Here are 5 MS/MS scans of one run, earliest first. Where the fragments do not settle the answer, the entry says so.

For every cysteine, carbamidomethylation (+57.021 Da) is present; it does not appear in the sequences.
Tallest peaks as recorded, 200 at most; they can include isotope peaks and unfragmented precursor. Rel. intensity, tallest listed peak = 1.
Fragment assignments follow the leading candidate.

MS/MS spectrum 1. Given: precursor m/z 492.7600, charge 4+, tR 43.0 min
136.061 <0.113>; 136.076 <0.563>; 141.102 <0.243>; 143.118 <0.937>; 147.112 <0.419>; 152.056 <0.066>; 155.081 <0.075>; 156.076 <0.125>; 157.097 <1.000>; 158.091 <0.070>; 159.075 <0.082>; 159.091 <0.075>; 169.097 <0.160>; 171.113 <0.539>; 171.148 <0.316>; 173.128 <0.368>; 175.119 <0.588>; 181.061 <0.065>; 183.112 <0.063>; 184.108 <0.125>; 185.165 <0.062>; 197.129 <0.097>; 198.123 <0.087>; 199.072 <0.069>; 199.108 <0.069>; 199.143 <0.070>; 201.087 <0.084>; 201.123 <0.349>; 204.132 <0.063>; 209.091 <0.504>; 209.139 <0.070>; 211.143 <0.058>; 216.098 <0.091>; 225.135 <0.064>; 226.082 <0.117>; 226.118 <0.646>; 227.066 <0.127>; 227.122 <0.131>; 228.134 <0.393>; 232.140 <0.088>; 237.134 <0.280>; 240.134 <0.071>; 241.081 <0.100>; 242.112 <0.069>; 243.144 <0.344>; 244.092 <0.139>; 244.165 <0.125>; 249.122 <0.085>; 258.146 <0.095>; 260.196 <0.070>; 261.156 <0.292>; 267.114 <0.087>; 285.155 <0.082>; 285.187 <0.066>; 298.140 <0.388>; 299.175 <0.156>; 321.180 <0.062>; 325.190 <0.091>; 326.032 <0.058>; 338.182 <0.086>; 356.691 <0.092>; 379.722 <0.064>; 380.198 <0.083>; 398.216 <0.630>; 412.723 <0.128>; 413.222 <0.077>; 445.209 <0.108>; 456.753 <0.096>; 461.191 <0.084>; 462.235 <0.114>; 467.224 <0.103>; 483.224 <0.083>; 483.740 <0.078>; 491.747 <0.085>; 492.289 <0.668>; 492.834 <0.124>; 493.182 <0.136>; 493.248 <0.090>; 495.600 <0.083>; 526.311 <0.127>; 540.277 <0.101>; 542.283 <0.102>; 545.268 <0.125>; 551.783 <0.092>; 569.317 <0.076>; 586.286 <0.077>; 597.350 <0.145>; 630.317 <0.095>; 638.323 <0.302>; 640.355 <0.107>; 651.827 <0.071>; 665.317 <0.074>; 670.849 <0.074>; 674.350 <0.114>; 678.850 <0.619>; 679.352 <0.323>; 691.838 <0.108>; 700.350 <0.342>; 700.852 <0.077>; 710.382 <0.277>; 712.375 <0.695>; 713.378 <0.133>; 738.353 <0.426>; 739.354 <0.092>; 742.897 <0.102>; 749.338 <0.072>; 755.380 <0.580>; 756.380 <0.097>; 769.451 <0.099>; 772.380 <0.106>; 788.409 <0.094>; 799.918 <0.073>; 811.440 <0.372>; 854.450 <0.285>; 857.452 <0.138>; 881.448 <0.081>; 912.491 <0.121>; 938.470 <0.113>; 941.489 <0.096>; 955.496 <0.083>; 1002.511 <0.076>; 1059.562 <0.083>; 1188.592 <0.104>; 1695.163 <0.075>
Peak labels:
* 147.11 = y1 +K
* 204.13 = y2 +G
* 261.16 = y3 +G
* 398.22 = y4 +H
* 526.31 = y5 +K
* 597.35 = y6 +A
* 299.18 = y6++
* 712.38 = y7 +D
* 356.69 = y7++
* 811.44 = y8 +V
* 912.49 = y9 +T
* 456.75 = y9++
* 1059.56 = y10 +F
* 1188.59 = y11 +E
* 630.32 = y12++ +A
* 678.85 = y13++ +P
* 742.90 = y14++ +K
* 495.60 = y14+++
* 799.92 = y15++ +N
* 854.45 = b16++
* 586.29 = y11-NH3++
* 467.22 = b5-NH3
* 243.14 = a3
* 285.16 = int AVN
* 298.14 = int PAE
* 445.21 = int PAEF
* 679.35 = y13++ 13C
* 713.38 = y7 13C
Peptide: [+43.0058]-GVAVNKPAEFTVDAKHGGK
P(correct): 90%
Modified residues: carbamylation on the N-terminus
Precursor mass error: -5.9 ppm
Explained intensity: 28%
Residues whose order the peaks leave open: G1-V4

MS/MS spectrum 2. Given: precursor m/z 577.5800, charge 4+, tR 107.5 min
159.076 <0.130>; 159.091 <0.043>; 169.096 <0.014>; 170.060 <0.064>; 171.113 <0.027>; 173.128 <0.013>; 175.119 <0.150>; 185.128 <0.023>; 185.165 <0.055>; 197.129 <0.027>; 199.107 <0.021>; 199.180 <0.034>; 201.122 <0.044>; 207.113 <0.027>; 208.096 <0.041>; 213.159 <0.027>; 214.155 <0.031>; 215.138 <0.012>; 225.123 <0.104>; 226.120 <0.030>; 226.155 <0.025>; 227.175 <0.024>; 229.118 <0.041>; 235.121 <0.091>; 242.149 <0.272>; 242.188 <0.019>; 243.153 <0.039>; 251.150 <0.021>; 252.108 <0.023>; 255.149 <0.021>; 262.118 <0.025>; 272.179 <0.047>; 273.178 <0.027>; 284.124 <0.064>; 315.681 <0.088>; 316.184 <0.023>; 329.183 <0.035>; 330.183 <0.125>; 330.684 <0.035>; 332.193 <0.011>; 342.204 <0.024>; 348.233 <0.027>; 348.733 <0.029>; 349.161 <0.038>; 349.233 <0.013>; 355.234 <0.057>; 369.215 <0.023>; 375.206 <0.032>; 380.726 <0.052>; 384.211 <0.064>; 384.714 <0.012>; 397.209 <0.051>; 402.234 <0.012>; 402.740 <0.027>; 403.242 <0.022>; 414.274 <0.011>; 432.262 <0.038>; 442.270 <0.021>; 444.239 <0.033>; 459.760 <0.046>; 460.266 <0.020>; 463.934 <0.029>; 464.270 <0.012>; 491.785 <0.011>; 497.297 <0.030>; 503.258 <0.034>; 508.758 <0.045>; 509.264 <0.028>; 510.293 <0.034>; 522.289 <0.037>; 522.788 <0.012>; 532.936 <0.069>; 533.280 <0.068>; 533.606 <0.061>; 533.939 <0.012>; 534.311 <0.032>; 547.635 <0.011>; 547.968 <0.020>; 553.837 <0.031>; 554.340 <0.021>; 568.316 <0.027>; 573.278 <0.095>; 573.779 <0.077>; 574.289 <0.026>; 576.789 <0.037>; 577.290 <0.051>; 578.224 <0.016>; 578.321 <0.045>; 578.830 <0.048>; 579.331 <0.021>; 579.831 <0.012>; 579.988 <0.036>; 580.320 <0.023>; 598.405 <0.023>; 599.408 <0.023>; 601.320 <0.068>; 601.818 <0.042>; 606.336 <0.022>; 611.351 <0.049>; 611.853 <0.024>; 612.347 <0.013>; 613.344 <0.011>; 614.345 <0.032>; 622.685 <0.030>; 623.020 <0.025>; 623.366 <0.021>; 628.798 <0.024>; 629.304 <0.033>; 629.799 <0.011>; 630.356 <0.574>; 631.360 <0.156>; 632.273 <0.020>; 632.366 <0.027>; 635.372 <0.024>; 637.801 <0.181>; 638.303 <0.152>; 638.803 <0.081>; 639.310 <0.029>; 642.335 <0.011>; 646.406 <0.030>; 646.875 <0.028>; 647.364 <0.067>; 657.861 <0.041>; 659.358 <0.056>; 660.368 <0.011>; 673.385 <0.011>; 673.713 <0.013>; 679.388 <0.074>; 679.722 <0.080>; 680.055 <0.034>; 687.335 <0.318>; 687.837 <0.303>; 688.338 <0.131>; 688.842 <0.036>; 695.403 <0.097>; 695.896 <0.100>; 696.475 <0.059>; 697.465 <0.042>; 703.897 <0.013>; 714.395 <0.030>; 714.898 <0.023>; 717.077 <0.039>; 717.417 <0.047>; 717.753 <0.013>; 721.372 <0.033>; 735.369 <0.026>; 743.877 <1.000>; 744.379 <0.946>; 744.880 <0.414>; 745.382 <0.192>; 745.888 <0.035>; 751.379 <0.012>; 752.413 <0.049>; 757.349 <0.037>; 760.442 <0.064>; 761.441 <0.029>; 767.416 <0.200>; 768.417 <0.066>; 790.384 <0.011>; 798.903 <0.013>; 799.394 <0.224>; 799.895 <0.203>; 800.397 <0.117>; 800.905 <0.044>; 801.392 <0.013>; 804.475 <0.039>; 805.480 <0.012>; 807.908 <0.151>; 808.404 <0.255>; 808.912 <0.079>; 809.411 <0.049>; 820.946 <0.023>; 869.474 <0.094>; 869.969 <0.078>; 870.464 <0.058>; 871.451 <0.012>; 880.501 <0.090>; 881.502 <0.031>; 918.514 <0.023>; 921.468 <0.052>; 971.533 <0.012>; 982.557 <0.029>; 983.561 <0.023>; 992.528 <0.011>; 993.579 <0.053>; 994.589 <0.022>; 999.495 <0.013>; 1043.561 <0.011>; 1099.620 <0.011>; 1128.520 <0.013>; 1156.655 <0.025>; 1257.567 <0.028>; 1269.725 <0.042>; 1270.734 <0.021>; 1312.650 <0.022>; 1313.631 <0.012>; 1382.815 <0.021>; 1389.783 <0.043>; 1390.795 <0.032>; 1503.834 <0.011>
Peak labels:
* 175.12 = y1 +R
* 432.26 = y4 +GVT
* 630.36 = y6 +PT
* 315.68 = y6++
* 767.42 = y7 +H
* 384.21 = y7++
* 880.50 = y8 +L
* 993.58 = y9 +L
* 497.30 = y9++
* 553.84 = y10++ +I
* 611.35 = y11++ +D
* 646.88 = y12++ +A
* 1389.78 = y13 +P
* 695.40 = y13++
* 463.93 = y13+++
* 1503.83 = y14 +N
* 752.41 = y14++
* 820.95 = y15++ +H
* 547.64 = y15+++
* 869.47 = y16++ +P
* 579.99 = y16+++
* 622.69 = y17+++ +K
* 679.39 = y19+++ +GL
* 717.08 = y20+++ +L
* 159.08 = b2 +SA
* 329.18 = b4 +LG
* 442.27 = b5 +L
* 804.48 = b8 +KPH
* 402.74 = b8++
* 918.51 = b9 +N
* 459.76 = b9++
* 601.32 = b12++ +PAD
* 657.86 = b13++ +I
* 714.40 = b14++ +L
* 375.21 = y7-H2O++
* 414.27 = a5
* 242.15 = int ALG
* 284.12 = int PAD
* 342.20 = int DIL
* 349.16 = int PHN
* 355.23 = int ALGL
* 397.21 = int PADI
* 510.29 = int PADIL
* 243.15 = int ALG 13C
* 316.18 = y6++ 13C
* 384.71 = y7++ 13C
* 403.24 = b8++ 13C
* 460.27 = b9++ 13C
* 464.27 = y13+++ 13C
* 547.97 = y15+++ 13C
* 554.34 = y10++ 13C
* 580.32 = y16+++ 13C
* 601.82 = b12++ 13C
* 611.85 = y11++ 13C
* 623.02 = y17+++ 13C
* 631.36 = y6 13C
* 632.37 = y6 13C2
* 679.72 = y19+++ 13C
* 680.06 = y19+++ 13C2
* 714.90 = b14++ 13C
* 717.42 = y20+++ 13C
* 717.75 = y20+++ 13C2
* 768.42 = y7 13C
* 805.48 = b8 13C
* 869.97 = y16++ 13C
* 870.46 = y16++ 13C2
* 881.50 = y8 13C
* 994.59 = y9 13C
* 1390.80 = y13 13C
Peptide: SALGLKPHNPADILLHPTGVTR
P(correct): 99%
Modified residues: none
Precursor mass error: +2.2 ppm
Explained intensity: 32%
Residues whose order the peaks leave open: S1-A2, P17-T18, G19-T21

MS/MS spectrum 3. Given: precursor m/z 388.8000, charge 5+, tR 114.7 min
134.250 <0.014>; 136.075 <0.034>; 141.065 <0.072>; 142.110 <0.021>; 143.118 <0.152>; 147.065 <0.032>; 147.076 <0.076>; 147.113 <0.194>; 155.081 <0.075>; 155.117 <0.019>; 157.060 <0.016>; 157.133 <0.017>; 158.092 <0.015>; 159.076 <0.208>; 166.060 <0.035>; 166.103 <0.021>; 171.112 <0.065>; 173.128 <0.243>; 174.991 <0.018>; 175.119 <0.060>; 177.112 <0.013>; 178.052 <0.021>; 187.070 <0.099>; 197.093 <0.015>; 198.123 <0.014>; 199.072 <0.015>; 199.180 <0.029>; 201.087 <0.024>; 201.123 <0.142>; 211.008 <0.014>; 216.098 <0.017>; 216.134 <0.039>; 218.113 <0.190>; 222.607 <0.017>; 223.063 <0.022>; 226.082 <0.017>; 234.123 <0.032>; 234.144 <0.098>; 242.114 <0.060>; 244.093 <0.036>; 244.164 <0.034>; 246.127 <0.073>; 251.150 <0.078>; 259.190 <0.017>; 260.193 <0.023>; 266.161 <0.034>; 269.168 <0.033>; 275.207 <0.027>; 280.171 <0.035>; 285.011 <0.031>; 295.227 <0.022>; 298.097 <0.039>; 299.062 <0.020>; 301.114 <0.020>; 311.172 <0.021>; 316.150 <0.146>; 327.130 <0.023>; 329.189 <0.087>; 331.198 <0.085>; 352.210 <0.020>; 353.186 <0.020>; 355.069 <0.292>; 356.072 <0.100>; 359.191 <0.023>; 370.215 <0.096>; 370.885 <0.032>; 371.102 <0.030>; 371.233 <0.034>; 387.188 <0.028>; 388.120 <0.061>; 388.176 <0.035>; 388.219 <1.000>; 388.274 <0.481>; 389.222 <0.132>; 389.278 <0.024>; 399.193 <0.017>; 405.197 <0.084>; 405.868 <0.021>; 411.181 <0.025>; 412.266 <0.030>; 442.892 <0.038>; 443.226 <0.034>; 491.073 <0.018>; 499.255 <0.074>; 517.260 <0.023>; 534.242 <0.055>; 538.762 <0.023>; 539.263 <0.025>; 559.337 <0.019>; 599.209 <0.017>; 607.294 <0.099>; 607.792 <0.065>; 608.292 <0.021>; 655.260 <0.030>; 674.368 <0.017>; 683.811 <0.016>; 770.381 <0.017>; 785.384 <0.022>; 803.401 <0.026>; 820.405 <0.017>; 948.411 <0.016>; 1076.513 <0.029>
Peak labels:
* 147.11 = y1 +K
* 275.21 = y2 +K
* 412.27 = y3 +H
* 559.34 = y4 +F
* 280.17 = y4++
* 674.37 = y5 +D
* 803.40 = y6 +E
* 1076.51 = y8 +CI
* 538.76 = y8++
* 607.29 = y9++ +H
* 405.20 = y9+++
* 442.89 = y10+++ +I
* 201.12 = b2 +TV
* 316.15 = b3 +D
* 387.19 = b4 +A
* 198.12 = y3-NH3++
* 785.38 = y6-H2O
* 173.13 = a2
* 359.19 = a4
* 244.09 = int DAG
* 301.11 = int DAGG
* 411.18 = int IHC
* 443.23 = y10+++ 13C
* 539.26 = y8++ 13C
* 607.79 = y9++ 13C
* 608.29 = y9++ 13C2
Peptide: TVDAGGLIHCIEDFHKK
P(correct): 99%
Modified residues: only the fixed ones
Precursor mass error: +0.7 ppm
Explained intensity: 23%
Residues whose order the peaks leave open: T1-V2, G5-L7, C10-I11

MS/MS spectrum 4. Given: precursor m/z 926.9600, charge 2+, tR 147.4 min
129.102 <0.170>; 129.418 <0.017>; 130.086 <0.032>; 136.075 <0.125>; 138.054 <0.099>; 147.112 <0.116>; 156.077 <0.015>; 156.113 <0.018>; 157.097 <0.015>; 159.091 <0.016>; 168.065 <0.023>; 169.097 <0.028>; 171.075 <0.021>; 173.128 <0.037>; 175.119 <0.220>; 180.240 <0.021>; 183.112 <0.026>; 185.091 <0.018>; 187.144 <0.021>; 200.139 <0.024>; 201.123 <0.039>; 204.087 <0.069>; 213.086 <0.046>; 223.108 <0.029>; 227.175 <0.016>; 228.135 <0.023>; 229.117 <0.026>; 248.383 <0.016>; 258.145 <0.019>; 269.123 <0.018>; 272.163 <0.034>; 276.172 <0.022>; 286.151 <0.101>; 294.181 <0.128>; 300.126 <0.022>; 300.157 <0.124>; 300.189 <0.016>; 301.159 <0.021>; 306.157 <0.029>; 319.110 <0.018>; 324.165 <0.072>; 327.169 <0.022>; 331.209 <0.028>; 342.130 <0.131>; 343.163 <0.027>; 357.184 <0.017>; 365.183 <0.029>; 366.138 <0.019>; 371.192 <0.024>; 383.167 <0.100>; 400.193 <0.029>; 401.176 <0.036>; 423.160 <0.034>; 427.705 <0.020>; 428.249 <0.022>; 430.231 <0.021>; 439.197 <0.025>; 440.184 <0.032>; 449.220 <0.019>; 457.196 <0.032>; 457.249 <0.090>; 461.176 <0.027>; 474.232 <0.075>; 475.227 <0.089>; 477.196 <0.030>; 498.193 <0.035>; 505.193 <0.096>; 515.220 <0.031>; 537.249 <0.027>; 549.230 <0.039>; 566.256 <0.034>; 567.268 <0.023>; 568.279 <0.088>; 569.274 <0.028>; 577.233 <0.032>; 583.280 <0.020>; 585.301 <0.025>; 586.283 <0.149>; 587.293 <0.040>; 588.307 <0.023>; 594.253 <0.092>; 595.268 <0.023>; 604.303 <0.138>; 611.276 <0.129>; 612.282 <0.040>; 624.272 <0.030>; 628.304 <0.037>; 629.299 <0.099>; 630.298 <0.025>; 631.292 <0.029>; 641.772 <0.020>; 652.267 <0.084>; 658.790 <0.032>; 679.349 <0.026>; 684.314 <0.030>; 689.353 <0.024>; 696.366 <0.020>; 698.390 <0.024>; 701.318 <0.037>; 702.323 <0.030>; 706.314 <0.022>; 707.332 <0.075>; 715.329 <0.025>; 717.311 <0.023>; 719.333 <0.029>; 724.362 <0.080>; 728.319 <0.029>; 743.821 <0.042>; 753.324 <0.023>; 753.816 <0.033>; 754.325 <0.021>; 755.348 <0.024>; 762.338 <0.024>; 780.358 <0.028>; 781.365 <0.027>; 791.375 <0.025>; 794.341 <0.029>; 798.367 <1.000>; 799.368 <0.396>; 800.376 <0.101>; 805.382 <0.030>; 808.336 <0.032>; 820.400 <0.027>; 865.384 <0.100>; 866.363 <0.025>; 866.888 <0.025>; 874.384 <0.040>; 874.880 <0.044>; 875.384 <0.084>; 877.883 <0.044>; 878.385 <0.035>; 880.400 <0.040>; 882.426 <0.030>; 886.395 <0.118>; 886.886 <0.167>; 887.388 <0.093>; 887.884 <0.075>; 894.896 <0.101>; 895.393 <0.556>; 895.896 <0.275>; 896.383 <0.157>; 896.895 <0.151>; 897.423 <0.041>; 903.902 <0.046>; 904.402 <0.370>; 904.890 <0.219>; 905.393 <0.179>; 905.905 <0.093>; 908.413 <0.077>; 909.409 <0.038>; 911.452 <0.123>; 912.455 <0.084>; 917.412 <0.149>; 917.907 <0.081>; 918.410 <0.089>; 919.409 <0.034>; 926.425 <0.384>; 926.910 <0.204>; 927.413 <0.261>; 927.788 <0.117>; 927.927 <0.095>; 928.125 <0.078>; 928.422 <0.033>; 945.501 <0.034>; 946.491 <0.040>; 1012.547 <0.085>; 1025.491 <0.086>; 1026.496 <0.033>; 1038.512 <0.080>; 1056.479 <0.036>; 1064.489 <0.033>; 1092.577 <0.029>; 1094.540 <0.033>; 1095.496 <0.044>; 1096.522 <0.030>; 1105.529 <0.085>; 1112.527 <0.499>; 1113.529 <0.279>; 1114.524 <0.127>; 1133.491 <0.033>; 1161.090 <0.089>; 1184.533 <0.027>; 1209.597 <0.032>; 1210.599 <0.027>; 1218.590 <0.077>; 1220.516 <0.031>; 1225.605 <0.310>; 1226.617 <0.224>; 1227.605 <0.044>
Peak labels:
* 147.11 = y1 +K
* 294.18 = y2 +F
* 457.25 = y3 +Y
* 586.28 = y4 +E
* 701.32 = y5 +D
* 798.37 = y6 +P
* 911.45 = y7 +I
* 1025.49 = y8 +N
* 1112.53 = y9 +S
* 1225.61 = y10 +I
* 157.10 = b1 +[+43.0058]-L
* 628.30 = b5
* 780.36 = b13++
* 130.09 = y1-NH3
* 276.17 = y2-H2O
* 568.28 = y4-H2O
* 1095.50 = y9-NH3
* 604.30 = y10-H2O++
* 611.28 = b5-NH3
* 724.36 = b6-NH3
* 1038.51 = b9-NH3
* 129.10 = a1
* 342.13 = int PDE
* 428.25 = int ISNI
* 440.18 = int EYF
* 505.19 = int PDEY
* 136.08 = immonium Y
* 612.28 = b5-NH3 13C
* 702.32 = y5 13C
* 799.37 = y6 13C
* 800.38 = y6 13C2
* 912.46 = y7 13C
* 1026.50 = y8 13C
* 1113.53 = y9 13C
* 1114.52 = y9 13C2
* 1226.62 = y10 13C
Peptide: [+43.0058]-LDNNKISNIPDEYFK
P(correct): 70%
Alternatives: LDNNK[+43.0058]ISNIPDEYFK [25%]

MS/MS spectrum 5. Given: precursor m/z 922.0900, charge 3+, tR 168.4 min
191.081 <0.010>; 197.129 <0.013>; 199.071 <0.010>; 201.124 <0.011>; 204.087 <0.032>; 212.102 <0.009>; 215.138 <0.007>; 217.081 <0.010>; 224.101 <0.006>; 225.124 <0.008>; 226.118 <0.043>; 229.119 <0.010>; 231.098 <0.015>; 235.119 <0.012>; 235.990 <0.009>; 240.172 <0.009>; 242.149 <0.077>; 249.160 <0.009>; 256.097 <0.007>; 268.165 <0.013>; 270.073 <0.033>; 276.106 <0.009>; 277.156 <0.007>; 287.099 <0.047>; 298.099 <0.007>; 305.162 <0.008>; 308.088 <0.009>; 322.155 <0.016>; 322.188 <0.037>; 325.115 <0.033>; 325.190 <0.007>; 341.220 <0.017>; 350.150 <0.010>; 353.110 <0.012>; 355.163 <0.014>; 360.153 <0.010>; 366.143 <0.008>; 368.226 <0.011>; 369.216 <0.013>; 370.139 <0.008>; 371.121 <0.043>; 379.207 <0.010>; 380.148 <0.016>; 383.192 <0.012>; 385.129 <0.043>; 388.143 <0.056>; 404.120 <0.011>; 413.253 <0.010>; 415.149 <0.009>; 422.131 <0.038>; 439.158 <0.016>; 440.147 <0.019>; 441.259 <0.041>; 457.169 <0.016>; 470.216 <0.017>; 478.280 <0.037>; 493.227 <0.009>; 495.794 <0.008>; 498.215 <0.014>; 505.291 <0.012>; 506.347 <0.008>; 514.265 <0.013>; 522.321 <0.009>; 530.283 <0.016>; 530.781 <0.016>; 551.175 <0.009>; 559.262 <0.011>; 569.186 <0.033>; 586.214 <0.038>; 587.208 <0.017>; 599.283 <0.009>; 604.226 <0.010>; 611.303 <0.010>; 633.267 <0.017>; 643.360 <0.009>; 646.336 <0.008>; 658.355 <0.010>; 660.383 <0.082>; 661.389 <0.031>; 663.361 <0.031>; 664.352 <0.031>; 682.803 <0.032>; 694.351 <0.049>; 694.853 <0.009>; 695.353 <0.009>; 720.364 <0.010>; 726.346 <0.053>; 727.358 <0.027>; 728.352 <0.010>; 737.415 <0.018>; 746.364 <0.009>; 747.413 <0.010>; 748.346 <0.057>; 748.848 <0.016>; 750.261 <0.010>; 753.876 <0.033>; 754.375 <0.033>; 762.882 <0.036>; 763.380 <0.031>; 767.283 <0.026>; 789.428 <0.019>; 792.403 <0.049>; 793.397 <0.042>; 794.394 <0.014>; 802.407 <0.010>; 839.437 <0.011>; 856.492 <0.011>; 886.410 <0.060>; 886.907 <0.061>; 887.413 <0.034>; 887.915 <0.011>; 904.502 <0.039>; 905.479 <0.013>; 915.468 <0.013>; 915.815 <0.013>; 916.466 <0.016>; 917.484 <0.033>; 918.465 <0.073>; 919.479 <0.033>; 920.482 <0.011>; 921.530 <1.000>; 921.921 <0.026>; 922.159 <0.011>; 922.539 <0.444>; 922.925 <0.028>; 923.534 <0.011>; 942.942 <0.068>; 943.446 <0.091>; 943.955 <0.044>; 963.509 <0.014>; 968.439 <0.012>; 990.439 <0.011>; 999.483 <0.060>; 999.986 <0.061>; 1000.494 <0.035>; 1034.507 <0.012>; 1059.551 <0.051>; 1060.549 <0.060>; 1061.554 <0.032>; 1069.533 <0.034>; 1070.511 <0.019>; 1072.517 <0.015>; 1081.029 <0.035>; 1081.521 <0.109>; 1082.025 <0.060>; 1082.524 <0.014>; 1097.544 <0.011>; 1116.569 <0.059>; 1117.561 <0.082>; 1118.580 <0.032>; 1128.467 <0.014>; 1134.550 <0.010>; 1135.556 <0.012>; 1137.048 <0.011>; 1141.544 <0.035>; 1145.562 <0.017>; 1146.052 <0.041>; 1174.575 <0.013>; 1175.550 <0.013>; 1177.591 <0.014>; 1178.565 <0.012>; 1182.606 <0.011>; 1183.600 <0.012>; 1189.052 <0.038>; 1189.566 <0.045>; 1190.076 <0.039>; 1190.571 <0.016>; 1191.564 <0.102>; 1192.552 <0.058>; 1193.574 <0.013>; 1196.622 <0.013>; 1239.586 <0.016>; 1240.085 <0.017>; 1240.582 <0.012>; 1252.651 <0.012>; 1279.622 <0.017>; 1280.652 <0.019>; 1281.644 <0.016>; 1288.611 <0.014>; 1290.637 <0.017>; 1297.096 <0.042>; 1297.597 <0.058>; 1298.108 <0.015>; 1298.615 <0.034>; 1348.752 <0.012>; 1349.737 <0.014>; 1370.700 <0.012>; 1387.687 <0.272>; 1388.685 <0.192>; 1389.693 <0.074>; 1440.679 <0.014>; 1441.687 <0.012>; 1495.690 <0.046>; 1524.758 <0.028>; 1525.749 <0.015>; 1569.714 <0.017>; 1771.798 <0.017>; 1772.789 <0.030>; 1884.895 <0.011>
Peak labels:
* 322.19 = y2 +FR
* 660.38 = y5 +PLQ
* 789.43 = y6 +E
* 918.47 = y7 +E
* 1134.55 = y9 +TD
* 1191.56 = y10 +G
* 1290.64 = y11 +V
* 1387.69 = y12 +P
* 694.35 = y12++
* 1524.76 = y13 +H
* 762.88 = y13++
* 1771.80 = y15 +SC
* 886.41 = y15++
* 1884.90 = y16 +I
* 942.94 = y16++
* 999.48 = y17++ +I
* 1081.03 = y18++ +Y
* 1145.56 = y19++ +E
* 1189.05 = y20++ +S
* 1239.59 = y21++ +T
* 1297.10 = y22++ +D
* 287.10 = b2 +[+43.0058]-QD
* 388.14 = b3 +T
* 604.23 = b5 +SE
* 767.28 = b6 +Y
* 305.16 = y2-NH3
* 643.36 = y5-NH3
* 559.26 = y9-NH3++
* 753.88 = y13-H2O++
* 754.38 = y13-NH3++
* 1072.52 = y18-NH3++
* 1137.05 = y19-NH3++
* 1288.61 = y22-NH3++
* 270.07 = b2-NH3
* 370.14 = b3-H2O
* 371.12 = b3-NH3
* 457.17 = b4-H2O
* 586.21 = b5-H2O
* 750.26 = b6-NH3
* 360.15 = a3
* 197.13 = int PV
* 199.07 = int DT-H2O
* 201.12 = int IS
* 217.08 = int DT
* 235.12 = int HP
* 242.15 = int LQ
* 249.16 = int YI-CO
* 277.16 = int YI
* 298.10 = int CH
* 380.15 = int SEY
* 385.13 = int SCH
* 493.23 = int SEYI
* 498.22 = int ISCH
* 661.39 = y5 13C
* 694.85 = y12++ 13C
* 695.35 = y12++ 13C2
* 763.38 = y13++ 13C
* 886.91 = y15++ 13C
* 887.41 = y15++ 13C2
* 887.92 = y15++ 13C3
* 943.45 = y16++ 13C
* 943.96 = y16++ 13C2
* 999.99 = y17++ 13C
* 1000.49 = y17++ 13C2
* 1135.56 = y9 13C
* 1240.09 = y21++ 13C
* 1240.58 = y21++ 13C2
* 1297.60 = y22++ 13C
* 1298.11 = y22++ 13C2
* 1298.62 = y22++ 13C3
* 1388.69 = y12 13C
* 1389.69 = y12 13C2
* 1525.75 = y13 13C
* 1772.79 = y15 13C
Peptide: [+43.0058]-QDTSEYIISCHPVGTDEEPLQFR
P(correct): 99%
Modified residues: carbamylation on the N-terminus
Precursor mass error: +1.3 ppm
Explained intensity: 39%
Residues whose order the peaks leave open: S9-C10, T15-D16, P19-Q21, F22-R23

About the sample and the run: Material from Homo sapiens was analysed. The sample: material: saphenous vein tissue; clinical group: normal saphenous vein; extract: 4 M guanidine hydrochloride extract. MS/MS fragmentation: HCD.